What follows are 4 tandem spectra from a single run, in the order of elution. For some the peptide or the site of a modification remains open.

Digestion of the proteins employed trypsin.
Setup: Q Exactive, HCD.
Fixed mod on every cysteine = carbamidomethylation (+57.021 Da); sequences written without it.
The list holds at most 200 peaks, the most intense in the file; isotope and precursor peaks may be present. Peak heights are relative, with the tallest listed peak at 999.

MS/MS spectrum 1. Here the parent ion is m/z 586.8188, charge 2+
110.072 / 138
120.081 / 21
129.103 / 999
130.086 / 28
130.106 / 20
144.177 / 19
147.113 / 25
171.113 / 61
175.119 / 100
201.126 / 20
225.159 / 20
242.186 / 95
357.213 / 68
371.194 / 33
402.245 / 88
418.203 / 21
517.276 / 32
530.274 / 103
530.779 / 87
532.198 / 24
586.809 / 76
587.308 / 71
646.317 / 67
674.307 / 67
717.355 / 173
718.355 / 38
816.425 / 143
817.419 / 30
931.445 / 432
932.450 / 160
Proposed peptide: unassigned

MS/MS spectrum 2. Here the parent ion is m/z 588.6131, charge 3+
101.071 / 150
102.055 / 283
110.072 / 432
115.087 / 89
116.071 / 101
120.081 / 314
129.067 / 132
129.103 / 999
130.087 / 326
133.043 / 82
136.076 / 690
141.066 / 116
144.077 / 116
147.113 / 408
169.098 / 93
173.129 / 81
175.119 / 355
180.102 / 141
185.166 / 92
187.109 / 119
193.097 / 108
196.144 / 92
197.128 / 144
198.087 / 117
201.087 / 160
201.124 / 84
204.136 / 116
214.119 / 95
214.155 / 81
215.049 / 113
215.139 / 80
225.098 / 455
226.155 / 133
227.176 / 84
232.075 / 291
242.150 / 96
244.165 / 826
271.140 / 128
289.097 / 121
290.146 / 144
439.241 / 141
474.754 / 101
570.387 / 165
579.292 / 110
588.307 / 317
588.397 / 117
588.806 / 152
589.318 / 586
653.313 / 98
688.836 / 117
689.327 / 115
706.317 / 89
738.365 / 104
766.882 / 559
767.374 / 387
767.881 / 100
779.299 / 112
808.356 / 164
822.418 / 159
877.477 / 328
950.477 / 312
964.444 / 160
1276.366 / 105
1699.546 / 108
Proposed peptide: ACGVAGVRPGE(+14.02)YCEPK
Probability: 20%
Lower-ranked matches: ACGVAGVRPGEYCE(+14.02)PK (15%); ACGVAGVR(+14.02)PGEYCEPK (5%)
The fragments leave the site open.
Explained peaks (top candidate):
129.103	y(1)-H2O
244.165	y(2)
136.076	Y immonium
766.882	y(14)²⁺
147.113	y(1)
130.087	y(1)-NH3
232.075	b(2)
102.055	E immonium
226.155	y(2)-H2O
289.097	b(3)
187.109	y(3)²⁺
688.836	y(12)²⁺
738.365	y(13)²⁺
653.313	y(11)²⁺
133.043	C(cam) immonium

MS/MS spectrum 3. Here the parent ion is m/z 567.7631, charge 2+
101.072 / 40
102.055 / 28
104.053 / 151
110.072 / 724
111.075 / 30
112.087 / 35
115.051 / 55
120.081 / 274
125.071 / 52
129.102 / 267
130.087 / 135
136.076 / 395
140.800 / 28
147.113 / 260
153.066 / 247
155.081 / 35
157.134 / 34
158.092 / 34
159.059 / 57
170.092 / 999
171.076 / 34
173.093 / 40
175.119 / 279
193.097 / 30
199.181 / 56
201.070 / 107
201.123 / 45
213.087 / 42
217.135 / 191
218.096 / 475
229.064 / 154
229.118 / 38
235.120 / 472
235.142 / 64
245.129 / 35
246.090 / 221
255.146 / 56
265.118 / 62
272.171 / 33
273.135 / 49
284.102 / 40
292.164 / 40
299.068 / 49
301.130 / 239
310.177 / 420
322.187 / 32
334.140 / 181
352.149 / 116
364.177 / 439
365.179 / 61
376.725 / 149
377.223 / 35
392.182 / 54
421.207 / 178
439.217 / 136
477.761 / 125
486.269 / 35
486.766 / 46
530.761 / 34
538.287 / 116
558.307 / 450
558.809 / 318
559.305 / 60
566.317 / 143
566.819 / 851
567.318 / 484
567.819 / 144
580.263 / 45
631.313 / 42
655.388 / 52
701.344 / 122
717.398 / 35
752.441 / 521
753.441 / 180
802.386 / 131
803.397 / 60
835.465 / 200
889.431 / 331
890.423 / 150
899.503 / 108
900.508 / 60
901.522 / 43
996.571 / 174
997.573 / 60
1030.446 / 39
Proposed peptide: unknown

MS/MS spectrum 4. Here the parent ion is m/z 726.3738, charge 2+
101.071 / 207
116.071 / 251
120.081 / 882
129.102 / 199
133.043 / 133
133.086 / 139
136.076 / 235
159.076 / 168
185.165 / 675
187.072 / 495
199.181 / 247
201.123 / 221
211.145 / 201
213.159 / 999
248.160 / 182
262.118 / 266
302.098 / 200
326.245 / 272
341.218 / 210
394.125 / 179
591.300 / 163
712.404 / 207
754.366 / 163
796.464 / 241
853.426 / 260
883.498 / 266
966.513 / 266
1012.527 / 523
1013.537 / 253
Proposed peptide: none found